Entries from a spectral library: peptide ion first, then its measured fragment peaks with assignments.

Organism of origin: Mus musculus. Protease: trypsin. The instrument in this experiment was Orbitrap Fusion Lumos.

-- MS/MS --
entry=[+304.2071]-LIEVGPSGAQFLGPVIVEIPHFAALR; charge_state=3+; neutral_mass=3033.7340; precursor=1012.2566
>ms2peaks
101.0714 | 14 imm. Q
110.0718 | 5 imm. H
120.0813 | 21 imm. F
155.0821 | 13 int(GP)
167.0820 | 9
169.1343 | 29 int(PV-28)
175.1198 | 10 y1
197.1294 | 23 int(PV)
224.1039 | 21 int(GPS-18)
226.1560 | 7
230.1716 | 6
235.1202 | 16 int(PH)
242.1145 | 12 int(GPS)
248.1397 | 5
254.1511 | 15 int(VGP)
281.1256 | 7
305.2163 | 6 intact tag
310.2138 | 12 int(PVI)
313.1528 | 7 int(PSGA)
339.2408 | 9
342.2090 | 5
367.2359 | 6 int(LGPV)
370.1730 | 6
390.3059 | 7 a1
408.7636 | 9
418.3004 | 36 b1
430.2794 | 7 y4
441.2083 | 11 int(PSGAQ)
453.2240 | 5 int(PHFA)
491.8013 | 10
498.2329 | 12
520.3115 | 15
524.2633 | 9 int(PHFAA)
529.3192 | 6
531.3851 | 35 b2
538.3299 | 6 int(PVIVE)
564.8365 | 8
577.3474 | 13 y5
632.4352 | 6 a3
637.3488 | 10 int(PHFAAL)
660.4282 | 96 b3
702.3989 | 14
714.4009 | 6 y6
731.5071 | 9 a4
741.4905 | 12 b4-18
759.4975 | 100 b4
794.4333 | 14 y7-17
798.5114 | 16 b5-18
811.4612 | 95 y7
816.5187 | 88 b5
924.5446 | 32 y8
1000.6027 | 13 b7
1053.5906 | 34 y9
1057.6266 | 10 b8
1100.6719 | 5 a9
1128.6648 | 24 b9
1152.6571 | 43 y10
1256.7223 | 14 b10
1265.7429 | 26 y11
1364.8113 | 6 y12
1403.7994 | 6 b11
1461.8672 | 30 y13
1518.8855 | 39 y14
1631.9789 | 9 y15
How sure: firm